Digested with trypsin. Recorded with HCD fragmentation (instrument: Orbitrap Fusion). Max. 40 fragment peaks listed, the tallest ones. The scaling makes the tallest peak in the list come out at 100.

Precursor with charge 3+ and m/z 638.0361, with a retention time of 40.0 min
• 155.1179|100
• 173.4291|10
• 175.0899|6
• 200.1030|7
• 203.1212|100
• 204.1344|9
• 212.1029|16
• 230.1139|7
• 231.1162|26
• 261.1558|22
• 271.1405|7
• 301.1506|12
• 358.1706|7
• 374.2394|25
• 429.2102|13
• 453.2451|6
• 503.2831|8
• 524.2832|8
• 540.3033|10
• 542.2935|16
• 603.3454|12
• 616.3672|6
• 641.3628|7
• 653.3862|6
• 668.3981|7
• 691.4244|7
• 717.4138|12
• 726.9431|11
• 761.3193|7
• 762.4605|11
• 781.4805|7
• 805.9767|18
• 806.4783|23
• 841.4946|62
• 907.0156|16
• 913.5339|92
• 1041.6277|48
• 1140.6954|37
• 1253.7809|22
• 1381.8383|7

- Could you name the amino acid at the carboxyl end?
  That is lysine (K).

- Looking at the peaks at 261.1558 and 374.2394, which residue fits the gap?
  The match is leucine or isoleucine (L/I): gap 113.0836, residue mass 113.0841.

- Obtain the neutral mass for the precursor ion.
  Multiplying (m/z − 1.00728) by 3 gives a neutral mass of 1911.086 Da.

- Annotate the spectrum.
  204.13 = y2 +GK | 261.16 = y3 +G | 374.24 = y4 +L | 503.28 = y5 +E | 616.37 = y6 +L | 717.41 = y7 +T | 913.53 = y9 +PV | 1041.63 = y10 +K | 1140.70 = y11 +V | 1253.78 = y12 +L | 1381.84 = y13 +Q | 691.42 = y13(2+) | 726.94 = y14(2+) +A | 762.46 = y15(2+) +A | 805.98 = y16(2+) +S | 841.49 = y17(2+) +A | 907.02 = y18(2+) +M | 231.12 = b2 +VM | 540.30 = b11-17(2+) | 203.12 = a2 | 200.10 = internal AQ | 212.10 = internal ASA-18 | 230.11 = internal ASA | 271.14 = internal AAQ | 301.15 = internal ASAA | 358.17 = internal SAAQ | 653.39 = internal PVTLEL | 806.48 = y16(2+)+i

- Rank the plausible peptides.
    VMASAAQLVKPVTLELGGK, confident, 99%

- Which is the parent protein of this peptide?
  Betaine aldehyde dehydrogenase, chloroplastic (P28237, Beta vulgaris), residues 246 to 264 (not unique: other genes encoding it, 1).

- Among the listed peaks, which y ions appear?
  y2, y3, y4, y5, y6, y7, y9, y10, y11, y12, y13, y14, y15, y16, y17 and y18.